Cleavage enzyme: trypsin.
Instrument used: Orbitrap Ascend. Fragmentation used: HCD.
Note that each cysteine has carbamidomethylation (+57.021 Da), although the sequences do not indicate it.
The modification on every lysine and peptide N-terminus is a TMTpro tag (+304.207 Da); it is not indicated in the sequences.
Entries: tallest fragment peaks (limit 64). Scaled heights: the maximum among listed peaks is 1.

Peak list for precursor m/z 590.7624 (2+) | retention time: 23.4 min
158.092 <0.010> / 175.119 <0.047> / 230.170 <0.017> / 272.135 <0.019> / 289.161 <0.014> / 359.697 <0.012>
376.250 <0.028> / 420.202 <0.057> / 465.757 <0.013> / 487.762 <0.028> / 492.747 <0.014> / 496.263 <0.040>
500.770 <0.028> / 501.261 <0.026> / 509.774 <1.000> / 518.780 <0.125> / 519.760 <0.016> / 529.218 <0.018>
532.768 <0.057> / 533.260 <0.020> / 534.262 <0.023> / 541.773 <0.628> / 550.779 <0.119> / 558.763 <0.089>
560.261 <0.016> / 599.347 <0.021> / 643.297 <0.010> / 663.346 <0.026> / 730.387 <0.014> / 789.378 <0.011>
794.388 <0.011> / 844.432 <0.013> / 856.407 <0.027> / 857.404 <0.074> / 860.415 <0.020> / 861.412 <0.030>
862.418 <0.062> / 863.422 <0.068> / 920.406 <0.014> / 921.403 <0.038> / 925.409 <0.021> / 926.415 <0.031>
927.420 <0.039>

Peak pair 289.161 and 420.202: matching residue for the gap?
With a residue mass of 131.040, methionine (M) matches the gap of 131.041.

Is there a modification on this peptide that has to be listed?
Yes. Present: oxidation on M2 and phosphorylation on T4.

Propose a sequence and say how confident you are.
AM[Oxidation]GT[Phospho]MNR
Estimated confidence: 99%
Also possible: none in contention

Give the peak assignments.
175.119 → y1
289.161 → y2
420.202 → y3
376.250 → b1
158.092 → y1-NH3
272.135 → y2-NH3
560.261 → y5-H3PO4
663.346 → b4-H3PO4
794.388 → b5-H3PO4
541.773 → p-H3PO4++
558.763 → p-CH4SO++

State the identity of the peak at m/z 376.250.
The signal at m/z 376.250 corresponds to b1, namely the first residue (A), charge 1+.

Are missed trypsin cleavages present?
Zero missed sites.

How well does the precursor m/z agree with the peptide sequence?
Error in ppm: 0.0 (calculated m/z 590.7624).